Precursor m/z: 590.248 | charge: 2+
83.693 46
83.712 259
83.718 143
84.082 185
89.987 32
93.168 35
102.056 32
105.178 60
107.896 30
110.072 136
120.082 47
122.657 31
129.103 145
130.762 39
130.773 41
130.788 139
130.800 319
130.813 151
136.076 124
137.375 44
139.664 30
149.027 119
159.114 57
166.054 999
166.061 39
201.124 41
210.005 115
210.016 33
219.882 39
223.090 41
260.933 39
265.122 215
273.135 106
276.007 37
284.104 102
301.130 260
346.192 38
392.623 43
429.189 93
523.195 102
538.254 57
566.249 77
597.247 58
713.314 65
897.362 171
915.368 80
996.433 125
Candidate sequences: {"YHQHFDSVM(+15.99)": 0.99}
Monoisotopic mass: 1178.4815 Da | Share of listed intensity explained: 50% | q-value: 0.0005 | From protein: MOB kinase activator 1A (MOB1A, Q9H8S9) | Residues: 163-171 | Organism: Homo sapiens
Labelled peaks:
102.056  y1-64
110.072  H immonium
120.082  F immonium
136.076  Y immonium
166.054  y1
201.124  y2-64
265.122  y2
273.135  a2
301.130  b2
429.189  b3
538.254  a4
566.249  b4
713.314  b5
897.362  b7-18
915.368  b7
996.433  b8-18

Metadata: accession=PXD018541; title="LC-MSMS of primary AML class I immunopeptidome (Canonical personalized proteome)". Species: Homo sapiens. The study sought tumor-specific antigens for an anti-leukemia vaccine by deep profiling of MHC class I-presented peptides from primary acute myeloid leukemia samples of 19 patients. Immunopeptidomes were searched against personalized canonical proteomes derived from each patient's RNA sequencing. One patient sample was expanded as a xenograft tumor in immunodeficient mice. Sample conditions: material: leukemic blasts; clinical group: acute myeloid leukemia; extract: MHC class I peptides. There was no protease digestion in this experiment. Acquisition was done on Q Exactive HF.